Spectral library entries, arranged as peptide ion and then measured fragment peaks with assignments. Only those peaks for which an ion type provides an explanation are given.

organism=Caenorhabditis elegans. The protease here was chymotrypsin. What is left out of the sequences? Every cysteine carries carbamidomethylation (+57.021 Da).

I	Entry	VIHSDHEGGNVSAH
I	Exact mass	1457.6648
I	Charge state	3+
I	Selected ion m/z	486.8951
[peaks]
(156.077 : 100) = y1 / (185.165 : 43) = a2 / (209.104 : 5) = y2-H2O
(213.160 : 5) = b2 / (227.114 : 23) = y2 / (314.147 : 22) = y3
(322.115 : 9) = internal-HSD-H2O / (340.126 : 23) = internal-HSD / (350.219 : 9) = b3
(413.215 : 7) = y4 / (469.169 : 6) = internal-SDHE / (477.185 : 20) = internal-HSDH
(552.279 : 5) = b5 / (584.280 : 5) = y6 / (641.301 : 19) = y7
(661.343 : 13) = a6 / (689.338 : 8) = b6 / (752.334 : 6) = y8-H2O
(770.344 : 8) = y8 / (1046.465 : 13) = b10 / (1091.452 : 8) = y11-H2O
(1109.462 : 9) = y11 / (1228.513 : 5) = y12-H2O / (1246.522 : 15) = y12
Probability: 0.99

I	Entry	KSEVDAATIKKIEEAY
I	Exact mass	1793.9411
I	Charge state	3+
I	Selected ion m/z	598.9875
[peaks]
(182.081 : 100) = y1 / (189.087 : 13) = internal-SE-CO / (201.087 : 8) = internal-EA
(217.082 : 46) = internal-SE / (235.108 : 11) = y2-H2O / (243.134 : 9) = internal-IE
(253.119 : 35) = y2 / (257.198 : 9) = internal-KK / (316.151 : 8) = internal-SEV
(345.178 : 7) = b3 / (370.282 : 7) = internal-IKK / (431.178 : 10) = internal-SEVD
(444.246 : 9) = b4 / (500.276 : 7) = internal-KIEE / (541.263 : 7) = b5-H2O
(559.274 : 36) = b5 / (630.310 : 36) = b6 / (701.348 : 29) = b7
(752.383 : 16) = y6 / (784.385 : 25) = b8-H2O / (802.395 : 25) = b8
(880.477 : 35) = y7 / (897.468 : 12) = b9-H2O / (915.480 : 17) = b9
(993.563 : 12) = y8 / (1043.574 : 11) = b10 / (1094.611 : 15) = y9
(1236.687 : 12) = y11 / (1413.798 : 9) = b13 / (1450.779 : 10) = y13
(1542.841 : 9) = b14 / (1613.879 : 11) = b15 / (1666.856 : 14) = y15
Probability: 0.99

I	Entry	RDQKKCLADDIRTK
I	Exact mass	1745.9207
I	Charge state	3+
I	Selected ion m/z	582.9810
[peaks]
(246.127 : 21) = internal-CL-CO / (272.135 : 26) = b2 / (274.122 : 7) = internal-CL
(399.705 : 7) = b6-H2O²⁺ / (404.262 : 7) = y3 / (456.740 : 8) = b7-NH3²⁺
(499.335 : 5) = y4-H2O / (511.263 : 10) = b4-NH3 / (517.346 : 100) = y4
(528.289 : 50) = b4 / (546.282 : 7) = y9²⁺ / (632.373 : 35) = y5
(638.373 : 21) = b5-H2O / (656.384 : 62) = b5 / (729.389 : 7) = y6-H2O
(747.401 : 56) = y6 / (787.407 : 21) = y13-NH3²⁺ / (799.384 : 17) = b6-NH3
(800.431 : 5) = y7-H2O / (801.413 : 9) = y7-NH3 / (816.414 : 35) = b6
(818.438 : 100) = y7 / (901.505 : 41) = a7 / (929.498 : 42) = b7
(931.522 : 53) = y8 / (972.542 : 12) = a8 / (1000.537 : 21) = b8
(1074.532 : 5) = y9-NH3 / (1091.552 : 44) = y9 / (1115.562 : 17) = b9
(1219.651 : 12) = y10 / (1230.592 : 40) = b10 / (1600.826 : 5) = b13
Probability: 0.99